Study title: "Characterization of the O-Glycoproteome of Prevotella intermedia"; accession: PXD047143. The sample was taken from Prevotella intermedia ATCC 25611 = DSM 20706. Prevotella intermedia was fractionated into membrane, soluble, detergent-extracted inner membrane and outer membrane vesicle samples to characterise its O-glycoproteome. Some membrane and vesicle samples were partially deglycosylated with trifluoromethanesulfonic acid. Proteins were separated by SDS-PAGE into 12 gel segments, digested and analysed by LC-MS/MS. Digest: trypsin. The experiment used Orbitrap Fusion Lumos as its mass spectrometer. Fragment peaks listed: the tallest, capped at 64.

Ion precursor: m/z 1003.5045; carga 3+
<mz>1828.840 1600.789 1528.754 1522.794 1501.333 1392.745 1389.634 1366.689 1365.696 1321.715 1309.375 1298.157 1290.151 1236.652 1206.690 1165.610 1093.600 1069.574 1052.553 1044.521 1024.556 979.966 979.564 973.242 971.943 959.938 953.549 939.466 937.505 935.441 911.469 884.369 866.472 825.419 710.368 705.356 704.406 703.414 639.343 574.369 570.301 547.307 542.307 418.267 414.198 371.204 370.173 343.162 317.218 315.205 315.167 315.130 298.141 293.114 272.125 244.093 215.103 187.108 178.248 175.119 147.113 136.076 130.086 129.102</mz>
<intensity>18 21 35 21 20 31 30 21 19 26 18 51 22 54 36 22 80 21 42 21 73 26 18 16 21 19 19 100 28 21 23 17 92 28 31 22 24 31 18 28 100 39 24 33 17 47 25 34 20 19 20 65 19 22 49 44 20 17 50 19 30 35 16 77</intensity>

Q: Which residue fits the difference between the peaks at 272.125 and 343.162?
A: Delta = 71.037; match: alanine (A) (residue mass 71.037).

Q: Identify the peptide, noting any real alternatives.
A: VDGAAPTGNIKNDAYEADINLYETGLKR, near certain, 99%

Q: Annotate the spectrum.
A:
866.472 → y_7
1093.600 → y_9
1024.556 → b_11
315.130 → int DGAA
1298.157 → y_23^2
272.125 → b_3
244.093 → int DGA
547.307 → y_9^2
1206.690 → y_10
136.076 → imm. Y
343.162 → b_4
703.414 → y_6
1392.745 → y_12
574.369 → y_5
1321.715 → y_11
370.173 → int PTGN
215.103 → b_2
315.167 → a_4
175.119 → y_1
979.564 → y_8
187.108 → a_2
414.198 → b_5

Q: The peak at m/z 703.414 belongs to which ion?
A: For m/z 703.414, the assignment is y_6: the last 6 residues (ETGLKR), charge 1+.

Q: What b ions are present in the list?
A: b2, b3, b4, b5 and b11.